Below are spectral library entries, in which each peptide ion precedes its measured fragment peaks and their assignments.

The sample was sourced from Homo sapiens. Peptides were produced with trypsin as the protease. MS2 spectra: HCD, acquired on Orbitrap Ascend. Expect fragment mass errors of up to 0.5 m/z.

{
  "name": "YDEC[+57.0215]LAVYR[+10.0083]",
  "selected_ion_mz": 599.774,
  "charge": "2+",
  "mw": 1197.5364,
  "masses": [120.2, 122.0, 129.1, 130.0, 136.1, 137.1, 147.1, 150.0, 165.0, 167.0, 168.2, 185.1, 199.2, 201.1, 207.1, 224.1, 233.1, 235.0, 245.0, 246.0, 251.0, 252.1, 272.2, 274.1, 279.1, 308.2, 314.0, 320.2, 330.1, 345.2, 348.2, 353.3, 385.2, 388.4, 389.2, 403.2, 405.1, 408.2, 416.6, 417.4, 429.2, 430.3, 444.3, 447.2, 452.5, 475.5, 478.0, 487.5, 493.0, 496.5, 500.1, 518.3, 524.4, 559.3, 563.3, 569.0, 576.6, 577.3, 581.3, 582.5, 589.2, 591.2, 592.1, 594.0, 595.3, 604.2, 631.5, 638.4, 639.4, 640.3, 653.2, 661.6, 662.4, 690.0, 690.8, 702.6, 703.6, 712.6, 759.8, 769.1, 778.5, 791.5, 805.4, 821.5, 823.3, 833.5, 834.4, 836.5, 891.6, 902.6, 920.5, 927.6, 946.5, 947.6, 949.6, 970.7, 1003.6, 1004.6, 1021.7, 1035.5],
  "heights": [0.067, 0.197, 0.120, 0.128, 0.913, 0.092, 0.136, 0.100, 0.089, 0.676, 0.125, 0.283, 0.083, 0.072, 0.135, 0.084, 0.230, 0.100, 0.080, 0.108, 0.285, 0.170, 0.081, 0.073, 0.270, 0.086, 0.068, 0.073, 0.169, 0.122, 0.224, 0.081, 0.133, 0.269, 0.080, 0.122, 0.084, 0.235, 0.088, 0.282, 0.075, 0.075, 0.085, 0.261, 0.133, 0.079, 0.071, 0.089, 0.085, 0.162, 0.109, 0.817, 0.074, 0.092, 0.188, 0.072, 0.100, 0.568, 0.076, 0.131, 0.080, 0.408, 0.082, 0.110, 0.091, 0.081, 0.611, 0.181, 0.262, 0.149, 0.100, 0.190, 0.123, 0.165, 0.091, 0.088, 0.394, 0.135, 0.083, 0.069, 0.076, 0.727, 0.072, 0.093, 0.088, 0.167, 0.321, 0.085, 0.169, 0.157, 0.784, 0.067, 0.122, 0.250, 0.080, 0.068, 0.351, 1.000, 0.105, 0.616],
  "ann": ["", "", "", "", "", "", "", "", "", "y1-H2O", "", "y1", "", "", "", "", "", "", "", "", "", "", "", "", "b2", "", "", "", "", "", "y2", "", "", "", "", "", "", "b3", "", "", "y3-H2O", "y3-NH3", "", "y3", "", "", "", "", "", "", "", "y4", "", "", "", "", "", "", "", "", "", "precursor-H2O(2+)", "", "", "", "", "y5", "", "", "", "", "", "", "", "", "", "", "", "", "", "", "y6", "", "", "", "", "", "", "", "", "y7", "", "", "", "", "", "", "", "", "y8"]
}
Match probability: 99%

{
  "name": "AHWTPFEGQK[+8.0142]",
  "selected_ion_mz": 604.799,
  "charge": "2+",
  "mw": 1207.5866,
  "masses": [129.1, 136.0, 137.1, 155.1, 166.0, 167.0, 169.1, 175.1, 181.2, 185.1, 192.0, 199.1, 209.0, 209.9, 211.1, 217.3, 227.0, 242.1, 296.0, 323.1, 325.0, 329.2, 340.1, 369.2, 374.3, 375.2, 382.2, 383.2, 395.1, 408.0, 429.2, 447.2, 449.0, 453.1, 454.1, 456.0, 457.3, 464.0, 465.1, 469.2, 470.3, 474.1, 478.1, 479.2, 484.2, 488.4, 495.0, 496.1, 497.3, 511.4, 524.4, 531.4, 532.2, 533.5, 537.9, 539.0, 552.2, 565.9, 569.2, 571.1, 576.3, 582.4, 586.6, 587.3, 595.8, 616.4, 623.5, 634.3, 641.5, 661.4, 675.5, 683.2, 684.4, 689.7, 695.4, 698.7, 701.3, 713.4, 714.4, 717.8, 724.3, 738.4, 742.3, 747.6, 755.5, 814.5, 818.5, 823.5, 824.4, 825.5, 826.5, 854.7, 855.5, 869.4, 925.5, 939.5, 982.5, 983.5, 1000.6, 1024.7],
  "heights": [0.180, 0.278, 0.235, 0.122, 0.147, 0.091, 0.093, 0.083, 0.209, 0.230, 0.312, 0.321, 1.000, 0.079, 0.074, 0.080, 0.129, 0.119, 0.121, 0.087, 0.082, 0.097, 0.166, 0.075, 0.179, 0.101, 0.094, 0.073, 0.390, 0.092, 0.081, 0.085, 0.078, 0.162, 0.119, 0.080, 0.096, 0.086, 0.090, 0.094, 0.078, 0.124, 0.076, 0.094, 0.152, 0.116, 0.108, 0.126, 0.090, 0.099, 0.110, 0.082, 0.083, 0.100, 0.077, 0.143, 0.072, 0.080, 0.137, 0.091, 0.126, 0.128, 0.073, 0.146, 0.381, 0.115, 0.123, 0.087, 0.086, 0.087, 0.088, 0.084, 0.172, 0.073, 0.113, 0.080, 0.076, 0.866, 0.095, 0.086, 0.073, 0.091, 0.081, 0.092, 0.114, 0.459, 0.093, 0.080, 0.074, 0.091, 0.150, 0.106, 0.074, 0.187, 0.136, 0.134, 0.213, 0.105, 0.798, 0.119],
  "ann": ["", "", "", "y1", "", "", "", "", "a2", "", "", "", "b2", "", "", "", "", "", "", "", "", "", "y3", "", "", "", "", "", "b3", "y7(2+)", "", "", "", "", "", "", "", "", "", "y4", "", "", "b4-H2O", "", "", "", "", "b4", "", "", "", "", "", "", "", "", "", "", "", "", "", "", "", "", "precursor-H2O(2+)", "y5", "", "", "", "", "", "", "", "", "", "", "", "y6", "y6 isotope", "", "", "", "", "", "", "y7", "", "", "", "", "", "", "", "b7", "", "", "", "", "y8", ""]
}
Match probability: 99%

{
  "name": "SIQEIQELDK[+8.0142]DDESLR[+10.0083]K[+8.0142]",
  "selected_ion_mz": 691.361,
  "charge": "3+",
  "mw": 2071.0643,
  "masses": [147.0, 173.1, 183.1, 185.0, 195.1, 201.0, 212.1, 213.1, 214.2, 238.2, 242.1, 244.1, 258.1, 311.3, 339.2, 360.6, 371.2, 432.3, 445.3, 458.2, 459.3, 461.3, 468.1, 474.3, 480.1, 488.4, 496.4, 508.8, 514.5, 517.2, 521.4, 557.3, 577.9, 590.4, 591.3, 598.2, 600.4, 611.4, 616.5, 618.8, 623.1, 626.3, 629.1, 630.0, 638.9, 640.0, 650.4, 651.3, 659.4, 677.8, 678.5, 687.2, 702.4, 703.5, 704.3, 742.6, 744.4, 750.6, 751.5, 760.5, 765.5, 778.4, 779.2, 788.4, 789.4, 790.4, 807.3, 808.0, 809.5, 854.1, 860.0, 860.7, 861.5, 862.5, 863.5, 871.7, 872.5, 873.3, 874.4, 880.5, 887.6, 918.6, 919.5, 920.6, 927.3, 928.0, 936.5, 938.5, 958.5, 1016.6, 1017.5, 1034.6, 1035.7, 1037.7, 1098.5, 1131.7, 1136.8, 1146.7, 1244.6, 1373.8],
  "heights": [0.110, 0.685, 0.055, 0.057, 0.055, 0.084, 0.067, 0.076, 0.168, 0.060, 0.089, 0.053, 0.135, 0.115, 0.057, 0.065, 0.064, 0.058, 0.060, 0.129, 0.064, 0.058, 0.053, 0.057, 0.112, 0.109, 0.096, 0.128, 0.065, 0.059, 0.075, 0.079, 0.057, 0.174, 0.107, 0.078, 0.055, 0.087, 0.069, 0.377, 0.072, 0.140, 0.057, 0.072, 1.000, 0.121, 0.095, 0.089, 0.062, 0.086, 0.059, 0.099, 0.055, 0.077, 0.054, 0.147, 0.068, 0.145, 0.067, 0.180, 0.095, 0.085, 0.056, 0.129, 0.089, 0.059, 0.092, 0.213, 0.060, 0.072, 0.281, 0.065, 0.076, 0.061, 0.160, 0.075, 0.422, 0.053, 0.062, 0.107, 0.125, 0.220, 0.055, 0.084, 0.182, 0.473, 0.760, 0.200, 0.144, 0.142, 0.095, 0.068, 0.151, 0.068, 0.057, 0.094, 0.169, 0.372, 0.105, 0.088],
  "ann": ["", "a2", "b2-H2O", "", "", "b2", "", "", "", "", "", "", "", "b3-H2O", "", "", "", "", "", "b4", "", "", "", "", "", "", "", "y8(2+)", "", "", "y4", "", "", "", "", "", "", "", "", "y15-H2O(3+)", "y10(2+)", "", "", "", "", "", "y5", "", "", "", "", "y11(2+)", "", "", "", "y12-H2O(2+)", "", "", "", "", "y6", "", "", "", "", "", "", "y13(2+)", "", "", "", "", "", "", "y7-NH3 or y14-H2O(2+)", "", "y14(2+)", "", "", "y7", "", "", "", "", "", "y15-NH3(2+) or y15-H2O(2+)", "y15(2+)", "", "", "y8", "y8 isotope", "", "", "", "", "y9", "", "", "y10", "y11"]
}
Match probability: 99%

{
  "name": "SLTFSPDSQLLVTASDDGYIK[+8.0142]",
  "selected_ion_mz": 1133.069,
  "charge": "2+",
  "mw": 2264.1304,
  "masses": [155.1, 173.1, 201.2, 211.1, 216.1, 226.1, 251.1, 256.1, 266.1, 268.1, 279.1, 284.2, 297.1, 314.3, 315.1, 325.2, 329.1, 355.2, 387.1, 397.2, 403.2, 410.2, 412.2, 424.2, 428.1, 431.3, 511.4, 513.3, 551.1, 553.3, 554.3, 557.3, 560.4, 564.2, 586.3, 603.3, 609.2, 610.3, 628.4, 629.4, 630.6, 645.6, 654.4, 660.4, 678.5, 689.1, 694.4, 717.4, 718.5, 723.4, 741.5, 754.5, 787.5, 788.5, 802.7, 805.5, 806.5, 809.6, 870.7, 876.5, 879.5, 880.7, 884.3, 894.5, 895.5, 913.6, 940.7, 943.2, 950.3, 967.6, 977.5, 991.2, 1016.6, 1022.9, 1023.8, 1040.4, 1071.7, 1076.6, 1114.9, 1129.8, 1130.7, 1160.7, 1161.8, 1185.4, 1189.6, 1193.4, 1194.4, 1227.4, 1234.6, 1242.9, 1243.8, 1254.9, 1260.7, 1300.8, 1302.7, 1360.9, 1439.6, 1463.8, 1729.9, 1816.8],
  "heights": [0.268, 0.277, 0.357, 0.258, 0.250, 0.407, 0.289, 0.279, 0.346, 0.475, 0.257, 0.265, 0.300, 0.292, 0.286, 0.246, 0.259, 0.262, 0.260, 0.254, 0.269, 0.322, 0.268, 0.308, 0.282, 0.278, 0.256, 0.274, 0.243, 0.284, 0.268, 0.243, 0.246, 0.447, 0.263, 0.265, 0.246, 0.259, 0.251, 0.290, 0.373, 0.251, 0.292, 0.309, 0.255, 0.301, 0.250, 0.280, 0.290, 0.280, 0.498, 0.272, 0.241, 0.262, 0.375, 0.564, 0.290, 0.281, 0.254, 0.428, 0.310, 0.263, 0.255, 0.828, 0.247, 0.287, 0.336, 0.374, 0.277, 0.284, 0.707, 0.263, 0.243, 0.408, 0.389, 0.290, 0.257, 0.434, 0.281, 0.288, 0.474, 0.282, 0.407, 0.493, 0.423, 0.253, 0.479, 1.000, 0.344, 0.349, 0.724, 0.386, 0.265, 0.356, 0.256, 0.570, 0.247, 0.242, 0.617, 0.316],
  "ann": ["y1", "a2", "b2", "", "", "", "y2-NH3", "", "", "", "", "b3-H2O", "", "", "", "", "", "", "", "", "", "", "", "", "", "y3 or b4-H2O", "", "", "", "", "", "", "", "", "y5-NH3 or y11-H2O(2+)", "y5", "", "", "", "", "", "", "", "", "", "", "", "", "y6", "", "", "", "y7-H2O", "", "", "y7", "y7 isotope", "", "", "y8", "", "", "", "", "", "", "", "", "", "", "y9", "", "", "", "", "", "", "y10", "", "", "", "", "", "", "y11", "", "", "", "", "", "", "", "a12", "", "y12", "", "", "", "y16", "y17"]
}
Match probability: 99%

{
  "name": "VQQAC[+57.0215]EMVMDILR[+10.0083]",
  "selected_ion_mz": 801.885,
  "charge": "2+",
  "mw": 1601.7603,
  "masses": [135.9, 143.0, 157.0, 169.0, 171.1, 185.1, 194.1, 197.1, 199.1, 200.1, 201.2, 211.0, 228.1, 242.2, 261.0, 284.2, 288.3, 298.3, 301.0, 311.0, 312.2, 321.9, 325.2, 329.1, 332.2, 341.2, 343.2, 355.2, 356.1, 361.1, 373.1, 380.2, 388.4, 398.1, 399.1, 401.1, 405.0, 411.2, 426.2, 434.2, 463.2, 477.2, 490.4, 497.4, 499.2, 515.6, 517.7, 526.3, 539.3, 540.4, 553.2, 558.7, 574.3, 575.5, 597.4, 600.3, 602.3, 638.3, 647.3, 657.4, 664.6, 674.4, 679.3, 682.5, 688.3, 697.4, 698.3, 702.6, 704.3, 707.5, 709.2, 714.4, 716.5, 717.9, 743.3, 756.5, 764.7, 773.3, 776.5, 779.3, 811.5, 831.5, 842.5, 856.2, 887.5, 928.6, 959.4, 1016.6, 1026.6, 1027.6, 1047.9, 1055.6, 1057.6, 1058.3, 1077.6, 1139.7, 1176.7, 1220.7, 1247.5, 1375.8],
  "heights": [0.172, 0.150, 0.285, 0.131, 0.258, 0.380, 0.135, 0.128, 0.228, 0.147, 0.330, 0.202, 0.244, 0.228, 0.149, 0.167, 0.128, 0.160, 0.130, 0.150, 0.182, 0.151, 0.166, 0.130, 0.516, 0.128, 0.281, 0.196, 0.284, 0.220, 0.140, 0.143, 0.129, 0.225, 0.197, 0.135, 0.145, 0.502, 0.133, 0.141, 0.142, 0.155, 0.139, 0.153, 0.304, 0.244, 0.210, 0.224, 0.133, 0.151, 0.126, 0.160, 0.294, 0.229, 0.149, 0.185, 0.157, 0.155, 0.144, 0.505, 0.147, 0.140, 0.435, 0.185, 0.159, 0.136, 0.177, 0.139, 0.144, 0.146, 0.142, 0.180, 0.128, 0.140, 0.429, 0.420, 0.136, 0.176, 0.128, 0.146, 0.340, 0.134, 0.276, 0.168, 0.514, 0.418, 0.146, 0.649, 0.672, 1.000, 0.178, 0.154, 0.230, 0.135, 0.141, 0.191, 0.782, 0.259, 0.520, 0.626],
  "ann": ["", "", "", "", "", "y1", "", "", "", "", "", "b2-NH3", "b2", "", "", "", "", "y2", "", "", "", "", "", "", "", "", "", "", "b3", "", "", "", "", "", "", "", "", "y3", "", "", "", "", "", "", "", "", "", "y4", "", "", "", "", "", "", "", "", "", "", "", "y5", "", "", "", "", "y11(2+) or a6", "", "b6-H2O", "", "", "", "", "", "b6", "", "", "y6", "", "", "", "", "", "", "", "", "y7", "", "", "y8", "", "", "", "", "", "", "b9", "", "y9", "", "y10", "y11"]
}
Match probability: 99%